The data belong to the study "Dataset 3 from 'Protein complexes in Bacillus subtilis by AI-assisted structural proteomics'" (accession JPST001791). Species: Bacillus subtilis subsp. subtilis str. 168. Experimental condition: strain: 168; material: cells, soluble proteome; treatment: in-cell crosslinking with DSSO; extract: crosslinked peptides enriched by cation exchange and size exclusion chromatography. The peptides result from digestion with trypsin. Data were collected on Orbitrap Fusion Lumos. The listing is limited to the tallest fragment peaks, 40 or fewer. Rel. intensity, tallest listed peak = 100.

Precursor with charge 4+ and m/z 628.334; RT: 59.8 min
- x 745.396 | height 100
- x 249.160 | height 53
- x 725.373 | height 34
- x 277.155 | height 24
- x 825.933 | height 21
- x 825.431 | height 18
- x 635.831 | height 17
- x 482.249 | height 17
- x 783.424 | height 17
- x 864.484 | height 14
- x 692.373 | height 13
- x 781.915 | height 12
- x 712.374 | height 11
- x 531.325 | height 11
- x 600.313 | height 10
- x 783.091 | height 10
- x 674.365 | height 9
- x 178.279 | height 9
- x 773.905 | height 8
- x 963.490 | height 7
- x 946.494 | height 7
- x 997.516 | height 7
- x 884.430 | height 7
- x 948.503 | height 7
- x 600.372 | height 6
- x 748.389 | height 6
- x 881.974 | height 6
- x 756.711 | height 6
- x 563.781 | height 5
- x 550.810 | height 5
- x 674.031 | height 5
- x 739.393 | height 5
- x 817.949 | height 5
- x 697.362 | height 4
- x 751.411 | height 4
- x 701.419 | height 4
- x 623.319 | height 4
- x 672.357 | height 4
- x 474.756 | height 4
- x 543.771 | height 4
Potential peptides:
1) YIVDKEISLGYEHVYTPVLGSK (high, 99%)
Modified residues: none; Matched intensity: 72%; Bonds covered: 13 of 21; Source protein: Threonine--tRNA ligase 1 (thrS, P18255); Position in protein: 283-304; Protein's organism: Bacillus subtilis
Peak assignments:
- x 745.396 | height 100 | id y20^3
- x 249.160 | height 53 | id a2
- x 725.373 | height 34 | id y13^2
- x 277.155 | height 24 | id b2
- x 825.933 | height 21 | id y15^2+i
- x 825.431 | height 18 | id y15^2
- x 635.831 | height 17 | id unknown
- x 482.249 | height 17 | id unknown
- x 783.424 | height 17 | id y21^3+i
- x 864.484 | height 14 | id y8
- x 692.373 | height 13 | id unknown
- x 781.915 | height 12 | id y14^2
- x 712.374 | height 11 | id y19^3
- x 531.325 | height 11 | id unknown
- x 600.313 | height 10 | id unknown
- x 783.091 | height 10 | id y21^3
- x 674.365 | height 9 | id y18^3+i
- x 178.279 | height 9 | id unknown
- x 773.905 | height 8 | id unknown
- x 963.490 | height 7 | id unknown
- x 946.494 | height 7 | id y17^2
- x 997.516 | height 7 | id unknown
- x 884.430 | height 7 | id unknown
- x 948.503 | height 7 | id b8
- x 600.372 | height 6 | id y6
- x 748.389 | height 6 | id b6
- x 881.974 | height 6 | id y16^2
- x 756.711 | height 6 | id unknown
- x 563.781 | height 5 | id unknown
- x 550.810 | height 5 | id y10^2
- x 674.031 | height 5 | id y18^3
- x 739.393 | height 5 | id unknown
- x 817.949 | height 5 | id unknown
- x 697.362 | height 4 | id unknown
- x 751.411 | height 4 | id unknown
- x 701.419 | height 4 | id y7
- x 623.319 | height 4 | id unknown
- x 672.357 | height 4 | id unknown
- x 474.756 | height 4 | id b8^2
- x 543.771 | height 4 | id unknown